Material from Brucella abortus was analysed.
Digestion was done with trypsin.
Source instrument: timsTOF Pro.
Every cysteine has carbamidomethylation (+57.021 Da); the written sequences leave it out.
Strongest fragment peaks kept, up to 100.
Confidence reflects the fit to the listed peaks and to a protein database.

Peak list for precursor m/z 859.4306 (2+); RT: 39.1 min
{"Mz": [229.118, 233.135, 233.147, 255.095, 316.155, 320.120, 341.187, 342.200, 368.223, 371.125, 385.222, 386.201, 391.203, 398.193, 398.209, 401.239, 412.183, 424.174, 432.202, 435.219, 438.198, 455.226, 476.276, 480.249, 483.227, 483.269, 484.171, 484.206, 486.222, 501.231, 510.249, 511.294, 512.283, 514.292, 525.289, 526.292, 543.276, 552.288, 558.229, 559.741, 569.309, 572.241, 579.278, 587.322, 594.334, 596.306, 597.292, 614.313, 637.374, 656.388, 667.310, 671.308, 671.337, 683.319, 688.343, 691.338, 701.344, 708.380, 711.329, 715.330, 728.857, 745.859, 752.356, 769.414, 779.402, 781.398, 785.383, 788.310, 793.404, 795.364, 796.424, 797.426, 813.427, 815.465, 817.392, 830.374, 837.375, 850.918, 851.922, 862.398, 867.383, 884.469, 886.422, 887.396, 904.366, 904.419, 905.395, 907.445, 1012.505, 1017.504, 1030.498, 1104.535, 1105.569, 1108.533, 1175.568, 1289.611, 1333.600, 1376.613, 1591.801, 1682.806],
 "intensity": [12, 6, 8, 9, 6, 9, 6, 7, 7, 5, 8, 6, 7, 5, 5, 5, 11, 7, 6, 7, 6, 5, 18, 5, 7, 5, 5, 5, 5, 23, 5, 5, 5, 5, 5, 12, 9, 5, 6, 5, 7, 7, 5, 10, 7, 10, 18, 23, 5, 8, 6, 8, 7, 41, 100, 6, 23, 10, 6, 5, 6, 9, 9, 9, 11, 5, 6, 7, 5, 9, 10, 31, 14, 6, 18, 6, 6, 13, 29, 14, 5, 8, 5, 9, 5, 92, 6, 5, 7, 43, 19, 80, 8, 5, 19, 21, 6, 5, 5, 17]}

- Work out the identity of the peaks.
  688.343 is y6, 817.392 is y7 +E, 904.419 is y8 +S, 1017.504 is y9 +L, 1104.535 is y10 +S, 1175.568 is y11 +A, 1289.611 is y12 +N, 229.118 is b2 +ID, 342.200 is b3 +L, 543.276 is b5 +SN, 614.313 is b6 +A, 701.344 is b7 +S, 1030.498 is b10 +LSE, 887.396 is y8-NH3, 579.278 is y11-H2O^2+, 596.306 is b6-H2O, 597.292 is b6-NH3, 796.424 is b8-H2O, 386.201 is internal LSNA

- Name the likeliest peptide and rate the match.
  1. IDLSNASLSEPDMLGR, 99%

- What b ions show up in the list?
  b2, b3, b5, b6, b7 and b10.

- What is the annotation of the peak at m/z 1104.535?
  You are looking at y10 at m/z 1104.535, which corresponds to the last 10 residues (SLSEPDMLGR), charge 1+.

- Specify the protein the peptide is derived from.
  site-specific DNA-methyltransferase (adenine-specific) (hsdM, Q578W4), residues 143 to 158.